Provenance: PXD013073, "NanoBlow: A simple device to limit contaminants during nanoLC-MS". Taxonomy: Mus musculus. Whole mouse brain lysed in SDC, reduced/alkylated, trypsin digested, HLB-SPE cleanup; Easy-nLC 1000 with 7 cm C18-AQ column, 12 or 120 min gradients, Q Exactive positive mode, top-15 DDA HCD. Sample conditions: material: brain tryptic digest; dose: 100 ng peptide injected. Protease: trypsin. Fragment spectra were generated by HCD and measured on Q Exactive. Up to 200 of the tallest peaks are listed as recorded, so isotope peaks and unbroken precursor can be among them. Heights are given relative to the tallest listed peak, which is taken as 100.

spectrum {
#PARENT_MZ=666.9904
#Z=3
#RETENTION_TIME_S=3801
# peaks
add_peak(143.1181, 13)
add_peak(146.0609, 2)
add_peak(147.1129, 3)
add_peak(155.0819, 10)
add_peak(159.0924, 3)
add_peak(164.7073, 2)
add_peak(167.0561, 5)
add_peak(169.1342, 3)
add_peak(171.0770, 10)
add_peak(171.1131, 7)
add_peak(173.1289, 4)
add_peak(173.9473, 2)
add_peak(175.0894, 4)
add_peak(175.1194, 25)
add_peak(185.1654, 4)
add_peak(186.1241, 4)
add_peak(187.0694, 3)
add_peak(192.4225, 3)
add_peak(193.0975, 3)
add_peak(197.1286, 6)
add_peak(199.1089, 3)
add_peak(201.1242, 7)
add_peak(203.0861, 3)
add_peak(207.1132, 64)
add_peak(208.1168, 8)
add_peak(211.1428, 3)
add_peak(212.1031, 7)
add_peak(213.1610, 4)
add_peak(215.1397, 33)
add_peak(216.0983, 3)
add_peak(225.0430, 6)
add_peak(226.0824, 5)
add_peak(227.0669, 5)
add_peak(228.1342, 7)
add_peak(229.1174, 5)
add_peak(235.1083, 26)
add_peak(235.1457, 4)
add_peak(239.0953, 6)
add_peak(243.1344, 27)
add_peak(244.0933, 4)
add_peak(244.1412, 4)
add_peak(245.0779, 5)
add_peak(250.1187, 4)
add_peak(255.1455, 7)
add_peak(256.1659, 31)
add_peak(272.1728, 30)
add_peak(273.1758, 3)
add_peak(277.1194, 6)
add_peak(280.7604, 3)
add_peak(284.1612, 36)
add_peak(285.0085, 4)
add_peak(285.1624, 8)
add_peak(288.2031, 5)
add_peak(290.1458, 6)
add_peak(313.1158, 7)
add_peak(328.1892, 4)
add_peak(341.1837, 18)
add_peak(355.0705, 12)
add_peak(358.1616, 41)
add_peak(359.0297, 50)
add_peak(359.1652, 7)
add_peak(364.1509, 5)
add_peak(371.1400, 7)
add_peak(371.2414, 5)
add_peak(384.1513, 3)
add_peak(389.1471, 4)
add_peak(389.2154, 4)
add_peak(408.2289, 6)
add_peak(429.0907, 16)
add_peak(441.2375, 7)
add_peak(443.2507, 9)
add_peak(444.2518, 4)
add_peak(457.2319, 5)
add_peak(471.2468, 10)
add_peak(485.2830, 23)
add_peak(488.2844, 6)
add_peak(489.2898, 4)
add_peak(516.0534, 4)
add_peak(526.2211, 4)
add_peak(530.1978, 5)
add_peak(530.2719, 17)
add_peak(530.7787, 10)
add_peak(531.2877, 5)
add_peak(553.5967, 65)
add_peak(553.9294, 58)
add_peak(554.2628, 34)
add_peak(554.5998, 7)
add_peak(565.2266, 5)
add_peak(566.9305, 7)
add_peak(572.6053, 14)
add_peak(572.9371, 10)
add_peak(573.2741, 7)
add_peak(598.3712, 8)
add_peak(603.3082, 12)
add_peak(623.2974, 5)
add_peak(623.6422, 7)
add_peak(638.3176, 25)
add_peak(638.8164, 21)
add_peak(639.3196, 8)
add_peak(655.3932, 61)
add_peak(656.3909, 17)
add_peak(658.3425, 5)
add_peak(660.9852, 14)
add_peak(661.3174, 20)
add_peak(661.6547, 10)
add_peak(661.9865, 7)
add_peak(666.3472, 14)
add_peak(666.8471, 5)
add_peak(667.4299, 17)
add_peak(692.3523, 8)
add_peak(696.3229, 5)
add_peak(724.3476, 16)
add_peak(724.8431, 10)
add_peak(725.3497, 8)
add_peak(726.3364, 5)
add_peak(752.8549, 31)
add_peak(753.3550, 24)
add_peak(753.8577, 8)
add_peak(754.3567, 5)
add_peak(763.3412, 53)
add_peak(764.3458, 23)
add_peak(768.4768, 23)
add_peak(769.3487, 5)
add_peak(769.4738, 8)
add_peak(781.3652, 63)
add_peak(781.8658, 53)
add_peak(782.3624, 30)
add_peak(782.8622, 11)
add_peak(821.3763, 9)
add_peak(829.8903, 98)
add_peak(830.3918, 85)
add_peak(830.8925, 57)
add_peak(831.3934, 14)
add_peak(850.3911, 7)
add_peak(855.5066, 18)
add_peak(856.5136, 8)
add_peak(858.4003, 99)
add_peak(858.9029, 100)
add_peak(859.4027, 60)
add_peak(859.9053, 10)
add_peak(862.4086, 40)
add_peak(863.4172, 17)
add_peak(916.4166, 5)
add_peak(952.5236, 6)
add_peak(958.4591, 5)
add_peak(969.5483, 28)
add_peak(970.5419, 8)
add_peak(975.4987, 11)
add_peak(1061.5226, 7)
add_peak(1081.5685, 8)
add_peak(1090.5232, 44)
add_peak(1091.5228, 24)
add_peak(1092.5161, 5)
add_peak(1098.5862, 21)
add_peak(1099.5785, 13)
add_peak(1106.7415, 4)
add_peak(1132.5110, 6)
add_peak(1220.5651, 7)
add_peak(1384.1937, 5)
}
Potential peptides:
1. [+42.0106]-AGLGPGGGDSEGGPRPLFC[+57.0215]R (very strong)
Matched intensity: 44%; Backbone bonds with an ion: 9 of 19; Residues the ladder does not order: A1-G2, G8-D9, S10-R15, P16-C19
Identified fragments: 175.1194 y1 +R, 692.3523 y5, 638.3176 y11 2+, 724.3476 y13 2+ +GD, 752.8549 y14 2+ +G, 781.3652 y15 2+ +G, 829.8903 y16 2+ +P, 858.4003 y17 2+ +G, 572.6053 y17 3+, 171.0770 b2 +[+42.0106]-AG, 284.1612 b3 +L, 341.1837 b4 +G, 821.3763 y16-NH3 2+, 256.1659 a3, 660.9852 parent-H2O 3+, 661.3174 parent-NH3 3+, 212.1031 GPG internal, 226.0824 EGG-H2O internal, 228.1342 GLG internal, 244.0933 EGG internal, 384.1513 PGGGD internal, 285.1624 b3 isotope, 572.9371 y17 3+ isotope, 573.2741 y17 3+ 2nd isotope, 638.8164 y11 2+ isotope, 639.3196 y11 2+ 2nd isotope, 661.6547 parent-NH3 3+ isotope, 661.9865 parent-NH3 3+ 2nd isotope, 724.8431 y13 2+ isotope, 725.3497 y13 2+ 2nd isotope, 753.3550 y14 2+ isotope, 753.8577 y14 2+ 2nd isotope, 754.3567 y14 2+ 3rd isotope, 781.8658 y15 2+ isotope, 782.3624 y15 2+ 2nd isotope, 782.8622 y15 2+ 3rd isotope, 830.3918 y16 2+ isotope, 830.8925 y16 2+ 2nd isotope, 831.3934 y16 2+ 3rd isotope, 858.9029 y17 2+ isotope, 859.4027 y17 2+ 2nd isotope, 859.9053 y17 2+ 3rd isotope